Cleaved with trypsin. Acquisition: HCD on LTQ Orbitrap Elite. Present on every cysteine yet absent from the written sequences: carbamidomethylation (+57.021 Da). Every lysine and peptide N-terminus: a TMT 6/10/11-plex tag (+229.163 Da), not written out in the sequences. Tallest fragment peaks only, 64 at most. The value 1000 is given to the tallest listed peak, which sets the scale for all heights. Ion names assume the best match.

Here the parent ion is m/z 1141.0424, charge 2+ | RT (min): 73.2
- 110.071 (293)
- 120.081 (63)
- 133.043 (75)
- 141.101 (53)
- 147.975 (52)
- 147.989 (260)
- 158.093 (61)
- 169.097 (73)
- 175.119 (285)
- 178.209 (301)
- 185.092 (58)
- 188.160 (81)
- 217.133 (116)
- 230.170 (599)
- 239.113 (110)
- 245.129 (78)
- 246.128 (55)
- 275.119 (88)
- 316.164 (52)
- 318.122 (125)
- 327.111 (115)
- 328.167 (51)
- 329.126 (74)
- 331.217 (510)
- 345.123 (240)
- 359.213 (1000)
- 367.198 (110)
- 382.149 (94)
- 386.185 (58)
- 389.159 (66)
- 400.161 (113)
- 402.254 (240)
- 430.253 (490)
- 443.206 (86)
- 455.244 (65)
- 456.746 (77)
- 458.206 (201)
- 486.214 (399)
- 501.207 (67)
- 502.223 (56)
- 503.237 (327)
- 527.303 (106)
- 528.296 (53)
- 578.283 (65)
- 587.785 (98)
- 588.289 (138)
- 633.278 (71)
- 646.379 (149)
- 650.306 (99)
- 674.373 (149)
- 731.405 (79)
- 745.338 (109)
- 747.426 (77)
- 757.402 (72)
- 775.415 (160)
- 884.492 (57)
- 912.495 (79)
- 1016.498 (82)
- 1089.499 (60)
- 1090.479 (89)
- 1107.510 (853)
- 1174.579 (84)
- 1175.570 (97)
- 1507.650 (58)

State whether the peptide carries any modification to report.
None to report.

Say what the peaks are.
110.07 -> imm H | 120.08 -> imm F | 133.04 -> imm C(cam) | 141.10 -> internal AP-CO | 158.09 -> y1-NH3 | 169.10 -> internal AP | 175.12 -> y1 | 185.09 -> internal PS | 217.13 -> internal PF-CO | 230.17 -> intact tag | 239.11 -> internal TH | 245.13 -> internal PF | 316.16 -> internal APF | 318.12 -> y2-NH3 | 327.11 -> internal PSC-H2O | 329.13 -> internal PAC | 331.22 -> a1 | 345.12 -> internal PSC | 359.21 -> b1 | 386.19 -> internal FTH | 389.16 -> y3-NH3 | 400.16 -> internal HFD | 402.25 -> a2 | 430.25 -> b2 | 458.21 -> internal PSCL | 486.21 -> y4-NH3 | 501.21 -> internal THFD | 503.24 -> y4 | 527.30 -> b3 | 587.79 -> b8²⁺ | 588.29 -> b8²⁺ iso1 | 633.28 -> y5-NH3 | 646.38 -> a4 | 650.31 -> y5 | 674.37 -> b4 | 747.43 -> a5 | 757.40 -> b5-H2O | 775.42 -> b5 | 912.50 -> b6 | 1089.50 -> y9-H2O | 1090.48 -> y9-NH3 | 1107.51 -> y9 | 1174.58 -> b8

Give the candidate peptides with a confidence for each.
EAPFTHFDPSCLFPACR 0.99

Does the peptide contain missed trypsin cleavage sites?
No site was missed.